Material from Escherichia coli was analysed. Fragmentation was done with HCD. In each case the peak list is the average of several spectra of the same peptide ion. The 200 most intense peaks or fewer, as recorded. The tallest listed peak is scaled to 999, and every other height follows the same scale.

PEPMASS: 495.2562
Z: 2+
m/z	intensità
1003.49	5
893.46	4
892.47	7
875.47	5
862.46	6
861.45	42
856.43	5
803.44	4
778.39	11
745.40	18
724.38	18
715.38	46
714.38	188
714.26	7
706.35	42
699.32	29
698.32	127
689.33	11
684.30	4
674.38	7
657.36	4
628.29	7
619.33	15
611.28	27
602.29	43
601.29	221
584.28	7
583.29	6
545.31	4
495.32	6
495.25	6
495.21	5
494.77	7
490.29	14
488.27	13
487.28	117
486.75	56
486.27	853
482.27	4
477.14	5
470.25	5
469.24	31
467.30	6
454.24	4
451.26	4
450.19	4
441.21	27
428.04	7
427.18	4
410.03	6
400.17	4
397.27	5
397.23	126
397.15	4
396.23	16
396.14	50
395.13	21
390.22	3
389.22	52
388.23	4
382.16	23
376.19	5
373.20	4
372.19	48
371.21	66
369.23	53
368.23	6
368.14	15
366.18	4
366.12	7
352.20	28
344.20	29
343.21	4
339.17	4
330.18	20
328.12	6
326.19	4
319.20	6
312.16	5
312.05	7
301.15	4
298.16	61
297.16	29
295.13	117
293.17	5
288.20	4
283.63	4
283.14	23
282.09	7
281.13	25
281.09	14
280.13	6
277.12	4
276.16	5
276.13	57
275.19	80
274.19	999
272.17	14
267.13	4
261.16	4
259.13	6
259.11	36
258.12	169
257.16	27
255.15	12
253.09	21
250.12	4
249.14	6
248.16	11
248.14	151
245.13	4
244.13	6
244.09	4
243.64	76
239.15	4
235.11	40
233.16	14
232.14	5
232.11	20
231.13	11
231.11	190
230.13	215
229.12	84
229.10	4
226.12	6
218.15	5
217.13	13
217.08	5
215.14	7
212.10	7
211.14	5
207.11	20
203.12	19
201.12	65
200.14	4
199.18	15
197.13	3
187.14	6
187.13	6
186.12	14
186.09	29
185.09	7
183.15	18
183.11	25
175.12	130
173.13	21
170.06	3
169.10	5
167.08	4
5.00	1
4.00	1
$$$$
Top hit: QFIDPDVR, 0.99
Modifications: none | Molecular formula: C44H68N12O14 | From protein: UPF0227 protein YcfP (ycfP, P0A8E1) | Protein's organism: Escherichia coli | Order not shown by the fragments: none
Peak identities: 175.12 is y1; 201.12 is int. ID-CO; 229.12 is int. ID; 233.16 is int. FI-CO; 243.64 is y4++; 244.13 is y4++ 13C; 248.14 is a2; 249.14 is a2 13C; 257.16 is y2-NH3; 258.12 is b2-H2O; 259.11 is b2-NH3; 259.13 is b2-H2O 13C; 261.16 is int. FI; 274.19 is y2; 275.19 is y2 13C; 276.13 is b2; 301.15 is y5++; 312.16 is int. PDV; 328.12 is int. DPD; 371.21 is b3-H2O; 372.19 is b3-NH3; 373.20 is b3-NH3 13C; 376.19 is int. FID; 389.22 is b3; 390.22 is b3 13C; 427.18 is int. DPDV; 469.24 is y4-NH3; 470.25 is y4-NH3 13C; 486.27 is y4; 487.28 is y4 13C; 495.25 is p++; 584.28 is b5-NH3; 601.29 is b5; 602.29 is b5 13C; 698.32 is b6-H2O; 699.32 is b6-H2O 13C; 714.38 is y6; 715.38 is y6 13C; 861.45 is y7; 862.46 is y7 13C